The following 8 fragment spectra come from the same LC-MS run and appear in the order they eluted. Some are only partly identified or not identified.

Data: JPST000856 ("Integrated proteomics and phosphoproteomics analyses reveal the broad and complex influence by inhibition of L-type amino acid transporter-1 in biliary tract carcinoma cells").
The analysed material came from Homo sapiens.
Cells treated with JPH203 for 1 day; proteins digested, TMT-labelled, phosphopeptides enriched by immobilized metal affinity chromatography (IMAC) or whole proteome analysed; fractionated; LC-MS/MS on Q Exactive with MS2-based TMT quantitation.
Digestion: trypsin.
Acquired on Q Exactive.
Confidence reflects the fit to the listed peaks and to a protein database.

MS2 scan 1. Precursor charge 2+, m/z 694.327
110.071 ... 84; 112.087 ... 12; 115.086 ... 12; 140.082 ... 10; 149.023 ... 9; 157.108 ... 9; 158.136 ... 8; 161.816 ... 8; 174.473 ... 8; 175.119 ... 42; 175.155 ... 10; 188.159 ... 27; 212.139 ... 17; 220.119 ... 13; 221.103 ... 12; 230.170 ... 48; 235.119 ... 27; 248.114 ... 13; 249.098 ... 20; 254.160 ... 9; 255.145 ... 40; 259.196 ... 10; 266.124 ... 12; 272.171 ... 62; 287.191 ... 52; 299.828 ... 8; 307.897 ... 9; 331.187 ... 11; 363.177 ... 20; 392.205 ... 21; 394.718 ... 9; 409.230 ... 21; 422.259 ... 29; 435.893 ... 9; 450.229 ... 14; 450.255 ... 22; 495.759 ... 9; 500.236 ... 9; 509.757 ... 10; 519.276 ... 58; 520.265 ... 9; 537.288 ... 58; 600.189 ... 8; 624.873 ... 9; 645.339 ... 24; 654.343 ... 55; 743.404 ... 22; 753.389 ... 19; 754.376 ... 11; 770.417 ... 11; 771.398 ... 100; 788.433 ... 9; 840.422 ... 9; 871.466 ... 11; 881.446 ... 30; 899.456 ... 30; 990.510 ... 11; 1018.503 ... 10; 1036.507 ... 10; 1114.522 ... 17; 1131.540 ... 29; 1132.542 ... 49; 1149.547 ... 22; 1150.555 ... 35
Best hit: [TMT6plex]-GYS[Phospho]PHQHPR
Match probability: 0.99
Protein's organism: Homo sapiens
Fragment matches:
ion	m/z
y6	771.398
imm. H	110.071
y2	272.171
y4	537.288
b3-H3PO4	519.276
b1	287.191
intact tag	230.170
y1	175.119
y2-NH3	255.145
b6-H3PO4	881.446
a2	422.259
int PH	235.119
precursor-H3PO4++	645.339
b2	450.255
y3	409.230
y3-NH3	392.205
int PHQ	363.177
b5-H3PO4	753.389
int HQ	266.124
imm. R-NH3	112.087
y6-NH3	754.376
b7-H3PO4	1018.503
a1	259.196
b7-H3PO4++	509.757
y4-NH3	520.265
y7-H3PO4	840.422
y2-H2O	254.160
int PHQH	500.236
y1-H2O	157.108

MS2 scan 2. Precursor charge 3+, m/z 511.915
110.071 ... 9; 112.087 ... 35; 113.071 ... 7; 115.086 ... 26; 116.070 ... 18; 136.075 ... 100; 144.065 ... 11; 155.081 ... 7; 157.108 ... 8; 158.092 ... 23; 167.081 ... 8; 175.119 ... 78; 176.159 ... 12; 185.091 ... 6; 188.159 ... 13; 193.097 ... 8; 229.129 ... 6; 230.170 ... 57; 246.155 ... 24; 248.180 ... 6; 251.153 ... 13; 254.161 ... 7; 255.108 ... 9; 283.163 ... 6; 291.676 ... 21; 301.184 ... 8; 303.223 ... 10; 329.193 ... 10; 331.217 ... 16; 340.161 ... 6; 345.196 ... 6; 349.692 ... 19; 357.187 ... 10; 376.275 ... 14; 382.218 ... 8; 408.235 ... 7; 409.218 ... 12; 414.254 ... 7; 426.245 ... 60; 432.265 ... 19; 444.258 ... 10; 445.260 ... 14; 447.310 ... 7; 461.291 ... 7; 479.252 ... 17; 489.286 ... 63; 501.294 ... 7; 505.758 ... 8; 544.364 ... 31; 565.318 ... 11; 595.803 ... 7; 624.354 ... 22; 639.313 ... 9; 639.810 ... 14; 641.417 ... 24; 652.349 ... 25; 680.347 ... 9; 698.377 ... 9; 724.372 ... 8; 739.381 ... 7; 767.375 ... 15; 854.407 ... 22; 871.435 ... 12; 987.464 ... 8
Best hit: [TMT6plex]-TTGYSDRPT[Phospho]AR
Match probability: 0.99
Protein's organism: Homo sapiens
Fragment matches:
ion	m/z
imm. Y	136.075
y1	175.119
b3	489.286
y4-H3PO4	426.245
intact tag	230.170
imm. R-NH3	112.087
b4	652.349
y2	246.155
y1-NH3	158.092
b6	854.407
a4	624.354
y5-H3PO4++	291.676
b2	432.265
precursor-H3PO4+++	479.252
b1	331.217
y3-H3PO4	329.193
a1	303.223
b7++	505.758
y1-H2O	157.108
b9-H3PO4++	595.803
a3	461.291
b5	739.381
int RP	254.161
b2-H2O	414.254
y2-NH3	229.129

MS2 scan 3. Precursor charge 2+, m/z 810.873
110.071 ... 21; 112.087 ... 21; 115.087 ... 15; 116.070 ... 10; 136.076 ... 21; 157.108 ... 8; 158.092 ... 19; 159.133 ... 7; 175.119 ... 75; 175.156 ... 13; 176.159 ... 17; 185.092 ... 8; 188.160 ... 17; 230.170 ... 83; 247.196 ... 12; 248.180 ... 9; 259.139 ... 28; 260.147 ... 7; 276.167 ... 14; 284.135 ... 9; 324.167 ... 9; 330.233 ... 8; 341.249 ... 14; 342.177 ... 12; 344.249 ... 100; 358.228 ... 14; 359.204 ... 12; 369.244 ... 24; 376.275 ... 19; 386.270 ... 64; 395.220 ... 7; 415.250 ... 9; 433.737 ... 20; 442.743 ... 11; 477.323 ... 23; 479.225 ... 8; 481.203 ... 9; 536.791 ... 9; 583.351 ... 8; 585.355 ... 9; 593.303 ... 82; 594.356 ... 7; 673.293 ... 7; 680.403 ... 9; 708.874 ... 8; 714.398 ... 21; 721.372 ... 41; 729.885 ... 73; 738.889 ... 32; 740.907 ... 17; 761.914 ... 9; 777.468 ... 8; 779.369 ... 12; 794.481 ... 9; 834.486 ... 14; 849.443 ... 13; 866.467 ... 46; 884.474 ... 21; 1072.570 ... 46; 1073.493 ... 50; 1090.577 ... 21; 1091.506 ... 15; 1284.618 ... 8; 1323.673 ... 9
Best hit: [TMT6plex]-RPQS[Phospho]ADAYM[Oxidation]TR
Match probability: 0.95
Protein's organism: Homo sapiens
Fragment matches:
ion	m/z
intact tag	230.170
y5-CH4SO	593.303
y1	175.119
b1	386.270
b6-H3PO4	866.467
y2-NH3	259.139
imm. Y	136.076
imm. R-NH3	112.087
b6-H3PO4++	433.737
y1-NH3	158.092
y2	276.167
y7-CH4SO	779.369
y3-CH4SO	359.204
b4-H3PO4	680.403
y1-H2O	157.108
b3-NH3	594.356
b9++	673.293

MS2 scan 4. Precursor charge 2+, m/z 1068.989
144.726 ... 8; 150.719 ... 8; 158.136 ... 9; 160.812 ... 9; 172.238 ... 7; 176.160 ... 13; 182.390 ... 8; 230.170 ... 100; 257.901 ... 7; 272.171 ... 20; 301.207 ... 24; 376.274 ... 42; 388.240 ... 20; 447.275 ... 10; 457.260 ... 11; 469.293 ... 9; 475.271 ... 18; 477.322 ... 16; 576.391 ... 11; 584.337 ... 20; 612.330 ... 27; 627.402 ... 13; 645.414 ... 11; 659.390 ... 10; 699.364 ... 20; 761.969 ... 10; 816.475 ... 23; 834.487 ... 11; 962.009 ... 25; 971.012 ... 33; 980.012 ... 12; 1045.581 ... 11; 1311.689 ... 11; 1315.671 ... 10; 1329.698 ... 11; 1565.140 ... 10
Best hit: [TMT6plex]-ASSHSS[Phospho]QTQGGGS[Phospho]VTK[TMT6plex]
Match probability: 0.85
Next best: [TMT6plex]-ASSHSS[Phospho]QT[Phospho]QGGGSVTK[TMT6plex] (prob. 0.05)
Same sequence; the site is what is uncertain.
Protein's organism: Homo sapiens
Fragment matches, assuming the first:
ion	m/z
intact tag	230.170
y1	376.274
b4	612.330
b1	301.207
y7-H3PO4	816.475
b5	699.364
b2	388.240
a4	584.337
b3	475.271
y2	477.322
y3	576.391
y9-H3PO4	1045.581
b3-H2O	457.260
y4-H3PO4	645.414
a3	447.275

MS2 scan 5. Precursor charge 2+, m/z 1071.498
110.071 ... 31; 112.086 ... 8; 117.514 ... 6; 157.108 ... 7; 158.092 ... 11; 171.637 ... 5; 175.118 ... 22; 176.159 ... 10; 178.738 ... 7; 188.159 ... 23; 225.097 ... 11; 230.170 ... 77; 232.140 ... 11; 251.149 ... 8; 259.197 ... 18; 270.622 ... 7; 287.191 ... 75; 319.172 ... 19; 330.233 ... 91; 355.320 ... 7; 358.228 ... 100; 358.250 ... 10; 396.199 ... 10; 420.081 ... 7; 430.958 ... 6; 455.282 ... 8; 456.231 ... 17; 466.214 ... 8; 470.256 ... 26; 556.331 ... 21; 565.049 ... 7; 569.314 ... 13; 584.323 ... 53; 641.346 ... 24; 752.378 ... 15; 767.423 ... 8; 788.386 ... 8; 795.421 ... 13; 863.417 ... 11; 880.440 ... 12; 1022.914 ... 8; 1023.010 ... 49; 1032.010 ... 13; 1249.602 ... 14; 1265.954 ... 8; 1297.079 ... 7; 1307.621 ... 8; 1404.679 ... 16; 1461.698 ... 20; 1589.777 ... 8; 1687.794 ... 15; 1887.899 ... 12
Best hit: [TMT6plex]-GAPEGPGPSGGAQGGS[Phospho]IHSGR
Match probability: 0.95
Protein's organism: Homo sapiens
Fragment matches:
ion	m/z
b2	358.228
a2	330.233
intact tag	230.170
b1	287.191
b4	584.323
imm. H	110.071
b5	641.346
y1	175.118
a4	556.331
y3	319.172
a1	259.197
y4	456.231
y8-H3PO4	752.378
y14-H3PO4	1249.602
b7	795.421
y5	569.314
y9-H3PO4	880.440
int HS	225.097
y2	232.140
y1-NH3	158.092
b3	455.282
a7	767.423
int IH	251.149
imm. R-NH3	112.086
y1-H2O	157.108

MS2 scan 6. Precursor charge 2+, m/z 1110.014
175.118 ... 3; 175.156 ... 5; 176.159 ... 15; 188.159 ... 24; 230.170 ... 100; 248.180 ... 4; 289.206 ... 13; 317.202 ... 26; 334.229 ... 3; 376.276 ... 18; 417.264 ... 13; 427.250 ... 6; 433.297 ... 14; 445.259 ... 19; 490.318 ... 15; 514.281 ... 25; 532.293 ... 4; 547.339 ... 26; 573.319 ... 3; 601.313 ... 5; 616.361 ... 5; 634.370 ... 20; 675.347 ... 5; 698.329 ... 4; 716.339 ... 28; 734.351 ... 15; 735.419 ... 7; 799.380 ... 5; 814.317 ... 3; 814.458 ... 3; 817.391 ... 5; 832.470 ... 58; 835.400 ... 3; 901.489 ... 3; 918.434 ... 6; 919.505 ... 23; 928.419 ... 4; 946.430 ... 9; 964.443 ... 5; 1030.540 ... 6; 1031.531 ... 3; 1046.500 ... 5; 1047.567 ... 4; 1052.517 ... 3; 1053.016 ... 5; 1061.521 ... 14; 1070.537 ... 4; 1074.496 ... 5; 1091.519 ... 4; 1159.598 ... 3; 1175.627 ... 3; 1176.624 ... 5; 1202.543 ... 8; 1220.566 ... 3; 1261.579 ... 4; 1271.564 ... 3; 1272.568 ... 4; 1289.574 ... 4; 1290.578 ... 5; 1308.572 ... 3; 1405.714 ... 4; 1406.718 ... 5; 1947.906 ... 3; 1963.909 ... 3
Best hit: [TMT6plex]-SQSS[Phospho]DTEQQSPTSGGGK[TMT6plex]
Match probability: 0.75
Next best: [TMT6plex]-SQSSDT[Phospho]EQQSPTSGGGK[TMT6plex] (prob. 0.15); [TMT6plex]-SQS[Phospho]SDTEQQSPTSGGGK[TMT6plex] (prob. 0.05)
Same sequence; the site is what is uncertain.
Protein's organism: Homo sapiens
Fragment matches, assuming the first:
ion	m/z
intact tag	230.170
y7	832.470
b5-H3PO4	716.339
b1	317.202
y4	547.339
b3-H2O	514.281
y8	919.505
y5	634.370
b2	445.259
y1	376.276
y3	490.318
y2	433.297
a2	417.264
a1	289.206
b7-H3PO4	946.430
b9-H3PO4	1202.543
y6	735.419
y9-NH3	1030.540
b2-H2O	427.250
b4-H3PO4	601.313
b10-H3PO4 isotope	1290.578
b6-H3PO4	817.391
y12 isotope	1406.718
b8-H3PO4	1074.496
y5-H2O	616.361
b3	532.293
y12	1405.714
y9	1047.567
b10-H3PO4	1289.574
y8-H2O	901.489
b5	814.317
y7-H2O	814.458
y10	1175.627

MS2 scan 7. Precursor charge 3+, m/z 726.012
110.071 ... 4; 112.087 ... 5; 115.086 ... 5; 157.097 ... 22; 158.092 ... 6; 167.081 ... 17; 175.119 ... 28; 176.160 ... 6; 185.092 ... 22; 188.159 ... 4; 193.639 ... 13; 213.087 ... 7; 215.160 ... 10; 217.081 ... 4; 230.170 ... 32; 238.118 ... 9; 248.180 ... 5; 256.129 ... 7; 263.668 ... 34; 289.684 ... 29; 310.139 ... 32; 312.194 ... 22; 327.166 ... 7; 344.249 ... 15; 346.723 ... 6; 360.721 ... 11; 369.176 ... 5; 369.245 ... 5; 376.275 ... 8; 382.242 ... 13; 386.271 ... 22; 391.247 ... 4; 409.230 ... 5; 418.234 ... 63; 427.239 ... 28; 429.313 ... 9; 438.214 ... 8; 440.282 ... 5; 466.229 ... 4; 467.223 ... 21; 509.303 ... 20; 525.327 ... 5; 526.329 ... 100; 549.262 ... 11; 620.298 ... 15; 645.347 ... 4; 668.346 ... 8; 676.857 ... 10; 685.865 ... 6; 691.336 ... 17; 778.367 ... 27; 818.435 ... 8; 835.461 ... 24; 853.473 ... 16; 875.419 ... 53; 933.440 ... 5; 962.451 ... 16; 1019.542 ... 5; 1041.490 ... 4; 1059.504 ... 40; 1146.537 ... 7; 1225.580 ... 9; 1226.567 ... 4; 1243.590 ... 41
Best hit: [TMT6plex]-RAS[Phospho]PPDPSPSPSAASASER
Match probability: 0.99
Protein's organism: Homo sapiens
Fragment matches:
ion	m/z
b3-H3PO4	526.329
b6-H3PO4++	418.234
y9	875.419
y13	1243.590
y11	1059.504
b3-H3PO4++	263.668
intact tag	230.170
int PPD	310.139
y1	175.119
y8	778.367
b6-H3PO4	835.461
int PS	185.092
int PS-CO	157.097
b1	386.271
b4-H3PO4++	312.194
b6++	467.223
y7	691.336
int PS-H2O	167.081
y10	962.451
y6	620.298
b1++	193.639
y5	549.262
b5-H3PO4++	360.721
int PSA-H2O	238.118
y13-H2O	1225.580
a2	429.313
y9++	438.214
int PSA	256.129
int PD	213.087
y12	1146.537
int PSAA	327.166
y1-NH3	158.092
int PSPS	369.176
b2-NH3	440.282
imm. R-NH3	112.087
b6	933.440
b8-H3PO4	1019.542
int SE	217.081
y11-H2O	1041.490
int PSPSP	466.229
y13-NH3	1226.567

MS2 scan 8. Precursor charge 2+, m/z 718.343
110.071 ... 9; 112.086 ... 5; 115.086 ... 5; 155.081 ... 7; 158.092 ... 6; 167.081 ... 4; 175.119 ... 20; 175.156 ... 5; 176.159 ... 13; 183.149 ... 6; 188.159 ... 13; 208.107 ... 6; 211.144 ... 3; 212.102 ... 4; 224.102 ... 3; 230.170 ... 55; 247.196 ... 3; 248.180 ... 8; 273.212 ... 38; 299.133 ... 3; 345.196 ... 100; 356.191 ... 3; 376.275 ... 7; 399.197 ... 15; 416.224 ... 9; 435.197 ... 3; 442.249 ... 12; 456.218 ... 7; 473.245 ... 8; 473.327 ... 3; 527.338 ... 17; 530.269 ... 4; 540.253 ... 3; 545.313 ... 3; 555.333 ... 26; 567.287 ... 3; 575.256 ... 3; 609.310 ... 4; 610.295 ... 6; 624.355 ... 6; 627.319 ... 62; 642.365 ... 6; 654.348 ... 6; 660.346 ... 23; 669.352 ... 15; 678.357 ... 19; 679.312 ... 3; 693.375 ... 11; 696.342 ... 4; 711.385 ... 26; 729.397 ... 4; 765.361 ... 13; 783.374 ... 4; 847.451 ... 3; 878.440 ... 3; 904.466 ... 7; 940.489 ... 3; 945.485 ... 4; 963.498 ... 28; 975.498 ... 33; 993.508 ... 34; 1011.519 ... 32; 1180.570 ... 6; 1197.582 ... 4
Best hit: [TMT6plex]-DPLSS[Phospho]PGGPGSR
Match probability: 0.99
Protein's organism: Homo sapiens
Fragment matches:
ion	m/z
b1	345.196
y7	627.319
intact tag	230.170
y11-H3PO4	993.508
b5-H3PO4	711.385
b3	555.333
y1	175.119
a3	527.338
precursor-H3PO4++	669.352
y4-NH3	399.197
b2	442.249
y4	416.224
y5	473.245
y5-NH3	456.218
int PG	155.081
b4	642.365
int PL-CO	183.149
y1-NH3	158.092
b4-H2O	624.355
y7-NH3	610.295
imm. R-NH3	112.086
y8-H3PO4	696.342
y7-H2O	609.310
y9-H3PO4	783.374
y6	530.269
int PGG	212.102
int GPGS	299.133
int PL	211.144